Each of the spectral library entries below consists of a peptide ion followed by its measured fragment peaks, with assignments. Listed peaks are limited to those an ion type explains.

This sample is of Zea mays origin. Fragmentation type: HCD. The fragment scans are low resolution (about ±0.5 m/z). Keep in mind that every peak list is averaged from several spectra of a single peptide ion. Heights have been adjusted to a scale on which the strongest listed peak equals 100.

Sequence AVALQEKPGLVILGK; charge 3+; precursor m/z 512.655
242.10 48% (b3)
430.20 26% (y4)
591.48 20% (y11++)
648.07 37% (y12++)
683.61 100% (y13++)
699.46 10% (y7)
796.49 94% (y8)
797.48 44% (y8 isotope)
1053.63 18% (y10)
Confidence: confident